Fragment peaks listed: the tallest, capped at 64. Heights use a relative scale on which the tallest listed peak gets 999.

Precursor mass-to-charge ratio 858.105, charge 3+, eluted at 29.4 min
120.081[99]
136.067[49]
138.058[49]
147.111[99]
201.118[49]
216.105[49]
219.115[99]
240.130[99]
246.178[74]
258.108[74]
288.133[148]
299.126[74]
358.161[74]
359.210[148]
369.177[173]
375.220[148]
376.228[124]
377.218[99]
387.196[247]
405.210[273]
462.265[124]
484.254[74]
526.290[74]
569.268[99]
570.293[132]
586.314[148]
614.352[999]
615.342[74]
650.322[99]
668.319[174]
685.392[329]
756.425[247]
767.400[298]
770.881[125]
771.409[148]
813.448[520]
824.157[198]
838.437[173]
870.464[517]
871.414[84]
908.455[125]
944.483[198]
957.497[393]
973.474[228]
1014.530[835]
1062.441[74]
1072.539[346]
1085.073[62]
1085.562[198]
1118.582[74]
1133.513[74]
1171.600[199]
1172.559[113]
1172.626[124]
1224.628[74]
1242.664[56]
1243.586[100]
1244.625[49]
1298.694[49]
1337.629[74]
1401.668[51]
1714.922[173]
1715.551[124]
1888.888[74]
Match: FASVPSGGGGGVVVASASAGSGGAAPAAEVK - very high, 99%
Chemical formula: C110H178N32O39
Monoisotopic mass: 2571.2929 Da
Explained intensity: 60%
Backbone bonds with an ion: 17 of 30
Annotation:
120.081[99] F immonium
136.067[49] n/a
138.058[49] n/a
147.111[99] y1
201.118[49] n/a
216.105[49] n/a
219.115[99] b2
240.130[99] n/a
246.178[74] y2
258.108[74] n/a
288.133[148] b3-H2O
299.126[74] n/a
358.161[74] n/a
359.210[148] n/a
369.177[173] internal-PAAE
375.220[148] y3
376.228[124] n/a
377.218[99] a4
387.196[247] b4-H2O
405.210[273] b4
462.265[124] n/a
484.254[74] b5-H2O
526.290[74] n/a
569.268[99] n/a
570.293[132] n/a
586.314[148] n/a
614.352[999] y6
615.342[74] n/a
650.322[99] n/a
668.319[174] n/a
685.392[329] y7
756.425[247] y8
767.400[298] n/a
770.881[125] n/a
771.409[148] n/a
813.448[520] y9
824.157[198] n/a
838.437[173] n/a
870.464[517] y10
871.414[84] n/a
908.455[125] n/a
944.483[198] n/a
957.497[393] y11
973.474[228] b12
1014.530[835] y12
1062.441[74] n/a
1072.539[346] b13
1085.073[62] n/a
1085.562[198] y13
1118.582[74] n/a
1133.513[74] n/a
1171.600[199] b14
1172.559[113] n/a
1172.626[124] n/a
1224.628[74] b15-H2O
1242.664[56] b15
1243.586[100] n/a
1244.625[49] n/a
1298.694[49] n/a
1337.629[74] n/a
1401.668[51] n/a
1714.922[173] n/a
1715.551[124] n/a
1888.888[74] n/a

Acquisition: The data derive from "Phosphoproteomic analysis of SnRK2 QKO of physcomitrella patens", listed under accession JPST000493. Proteins were proteolysed with trypsin. Instrument: TripleTOF 5600.